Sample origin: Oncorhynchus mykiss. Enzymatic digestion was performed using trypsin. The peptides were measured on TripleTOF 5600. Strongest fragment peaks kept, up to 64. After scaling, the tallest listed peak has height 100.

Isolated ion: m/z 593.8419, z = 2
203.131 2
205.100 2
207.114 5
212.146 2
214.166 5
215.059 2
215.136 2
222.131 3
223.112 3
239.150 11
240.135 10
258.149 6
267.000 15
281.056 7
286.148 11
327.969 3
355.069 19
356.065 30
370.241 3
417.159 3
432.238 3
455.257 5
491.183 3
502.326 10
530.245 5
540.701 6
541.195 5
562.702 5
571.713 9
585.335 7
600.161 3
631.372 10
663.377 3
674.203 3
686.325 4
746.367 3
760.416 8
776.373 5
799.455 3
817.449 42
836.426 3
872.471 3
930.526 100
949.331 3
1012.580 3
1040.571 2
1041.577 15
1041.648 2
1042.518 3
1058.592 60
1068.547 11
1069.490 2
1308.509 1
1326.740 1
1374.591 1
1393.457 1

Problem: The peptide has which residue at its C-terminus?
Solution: R = arginine.

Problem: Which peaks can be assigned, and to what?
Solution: 502.326 is y4, 631.372 is y5, 760.416 is y6, 817.449 is y7, 930.526 is y8, 1058.592 is y9, 370.241 is b3, 1012.580 is b9, 1040.571 is y9-18, 1041.577 is y9-17, 239.150 is b2-18, 240.135 is b2-17, 585.335 is precursor-17^2+, 417.159 is GEET internal

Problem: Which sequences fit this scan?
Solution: KQLGEETLLR (confidence 99%)

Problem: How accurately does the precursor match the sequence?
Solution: Using the theoretical m/z of 593.8431, one obtains an error of -2.1 ppm.

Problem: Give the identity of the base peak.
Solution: Assignment for m/z 930.526: y8, i.e. the last 8 residues (LGEETLLR), charge 1+.

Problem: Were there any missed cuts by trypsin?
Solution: 1, located after K1.

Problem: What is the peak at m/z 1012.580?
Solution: Identity of m/z 1012.580: b9 - the first 9 residues (KQLGEETLL), charge 1+.